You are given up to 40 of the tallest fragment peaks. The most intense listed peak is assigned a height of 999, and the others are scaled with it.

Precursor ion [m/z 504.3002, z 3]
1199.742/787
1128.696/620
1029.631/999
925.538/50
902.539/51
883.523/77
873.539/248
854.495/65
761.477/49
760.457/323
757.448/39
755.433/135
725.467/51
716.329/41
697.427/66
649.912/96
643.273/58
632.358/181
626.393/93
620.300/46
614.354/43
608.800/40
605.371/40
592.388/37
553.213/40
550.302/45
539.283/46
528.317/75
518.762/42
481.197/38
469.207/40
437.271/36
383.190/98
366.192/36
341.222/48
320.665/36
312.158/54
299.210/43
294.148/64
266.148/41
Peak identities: [(632.358, "y_5"), (760.457, "y_6"), (873.539, "y_7"), (437.271, "y_7++"), (1029.631, "y_9"), (1128.696, "y_10"), (1199.742, "y_11"), (649.912, "y_12++"), (312.158, "b_3"), (383.190, "b_4"), (539.283, "b_6"), (614.354, "y_5-H2O"), (294.148, "b_3-H2O")]
Proposed peptide: [Gln->pyro-Glu]-QTVAVGVIKEVEKK
Posterior probability: 99%
Alternative assignments: none close
PTMs: cyclisation to pyroglutamate on the N-terminus | Elemental formula: C68H119N17O21 | Calculated monoisotopic mass: 1509.8766 Da | Explained intensity: 72% | Bonds covered: 8 of 13 | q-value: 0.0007 | Residues the ladder does not order: Q1-T2, E10-K14

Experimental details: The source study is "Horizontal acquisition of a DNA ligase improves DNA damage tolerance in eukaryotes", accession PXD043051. Material from Adineta vaga was analysed. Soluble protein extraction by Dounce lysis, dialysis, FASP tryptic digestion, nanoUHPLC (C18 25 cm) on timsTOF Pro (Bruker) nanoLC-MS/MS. The sample: material: whole animal soluble protein extract. Proteolysis was carried out with trypsin. Acquired on timsTOF Pro.